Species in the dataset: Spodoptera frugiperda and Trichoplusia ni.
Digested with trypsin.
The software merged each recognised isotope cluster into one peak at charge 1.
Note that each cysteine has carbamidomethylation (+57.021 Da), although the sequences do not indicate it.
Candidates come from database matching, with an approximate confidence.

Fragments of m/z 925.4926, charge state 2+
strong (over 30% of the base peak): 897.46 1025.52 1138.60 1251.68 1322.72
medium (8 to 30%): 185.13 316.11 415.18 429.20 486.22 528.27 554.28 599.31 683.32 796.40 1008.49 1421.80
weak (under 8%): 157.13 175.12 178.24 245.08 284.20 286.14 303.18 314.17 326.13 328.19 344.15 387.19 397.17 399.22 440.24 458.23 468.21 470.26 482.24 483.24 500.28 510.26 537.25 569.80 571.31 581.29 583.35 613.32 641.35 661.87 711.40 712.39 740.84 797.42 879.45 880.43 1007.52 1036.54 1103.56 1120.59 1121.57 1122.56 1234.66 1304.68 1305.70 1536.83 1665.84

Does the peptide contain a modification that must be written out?
None.

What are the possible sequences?
LAEDVAILQTLENHQR
Conf.: near certain, 99%
Runners-up: nothing close

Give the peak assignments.
| m/z | ion |
|---|---|
| 157.13 | a2 |
| 175.12 | y1 |
| 185.13 | b2 |
| 245.08 | internal ED |
| 284.20 | internal VAI |
| 286.14 | internal DVA |
| 303.18 | y2 |
| 314.17 | b3 |
| 316.11 | internal AED |
| 326.13 | internal EDV-H2O |
| 344.15 | internal EDV |
| 399.22 | internal DVAI |
| 415.18 | internal AEDV |
| 429.20 | b4 |
| 440.24 | y3 |
| 458.23 | internal TLEN |
| 510.26 | b5-H2O |
| 528.27 | b5 |
| 537.25 | y4-NH3 |
| 554.28 | y4 |
| 569.80 | y9++ |
| 571.31 | a6 |
| 581.29 | b6-H2O |
| 599.31 | b6 |
| 661.87 | y11++ |
| 683.32 | y5 |
| 711.40 | y12++ |
| 712.39 | b7 |
| 796.40 | y6 |
| 879.45 | y7-H2O |
| 880.43 | y7-NH3 |
| 897.46 | y7 |
| 1007.52 | y8-H2O |
| 1008.49 | y8-NH3 |
| 1025.52 | y8 |
| 1120.59 | y9-H2O |
| 1121.57 | y9-NH3 |
| 1138.60 | y9 |
| 1234.66 | y10-NH3 |
| 1251.68 | y10 |
| 1305.70 | y11-NH3 |
| 1322.72 | y11 |
| 1421.80 | y12 |
| 1536.83 | y13 |
| 1665.84 | y14 |